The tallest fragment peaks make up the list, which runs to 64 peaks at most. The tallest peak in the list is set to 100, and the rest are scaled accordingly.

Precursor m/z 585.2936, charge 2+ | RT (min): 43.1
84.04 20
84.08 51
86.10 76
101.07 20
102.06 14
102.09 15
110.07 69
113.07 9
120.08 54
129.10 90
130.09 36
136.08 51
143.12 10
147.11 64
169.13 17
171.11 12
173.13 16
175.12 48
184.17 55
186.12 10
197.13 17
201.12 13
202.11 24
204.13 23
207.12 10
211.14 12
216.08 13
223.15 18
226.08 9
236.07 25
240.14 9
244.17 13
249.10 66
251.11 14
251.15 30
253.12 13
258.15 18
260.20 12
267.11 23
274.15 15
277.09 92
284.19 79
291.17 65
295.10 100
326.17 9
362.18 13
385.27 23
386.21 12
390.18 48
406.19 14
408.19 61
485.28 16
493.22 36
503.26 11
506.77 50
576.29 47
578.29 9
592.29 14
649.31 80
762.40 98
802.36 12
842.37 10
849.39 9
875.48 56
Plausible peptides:
1. YKYHGIC[+57.0215]TK, good
Modified residues: carbamidomethylation on C7 | Molecular formula: C53H80N14O14S | Precursor error: +2.3 ppm | Explained intensity: 39% | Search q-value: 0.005 | From protein: Serine protease inhibitor Kazal-type 11 (Spink11, Q09TK7) | Organism: Mus musculus | Neutral mass: 1168.573 Da | Residues the ladder does not order: Y1-H4, C7-T8
Labelled peaks:
147.11 y_1
408.19 y_3
578.29 y_5
592.29 b_4
649.31 b_5
762.40 b_6
129.10 y_1-H2O
130.09 y_1-NH3
390.18 y_3-H2O
503.26 y_4-H2O
274.15 b_2-H2O
576.29 p-H2O²⁺
84.08 immonium K-NH3
86.10 immonium L/I
110.07 immonium H
136.08 immonium Y

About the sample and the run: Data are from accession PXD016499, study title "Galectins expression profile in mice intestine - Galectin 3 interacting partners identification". The sample comes from Mus musculus. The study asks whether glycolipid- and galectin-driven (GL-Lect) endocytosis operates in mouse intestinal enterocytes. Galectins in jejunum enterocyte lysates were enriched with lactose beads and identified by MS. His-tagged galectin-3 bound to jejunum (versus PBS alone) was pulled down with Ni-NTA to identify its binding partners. Experimental condition: strain: C57BL/6; material: jejunum enterocytes. Cleavage enzyme: trypsin. The method of fragmentation was HCD.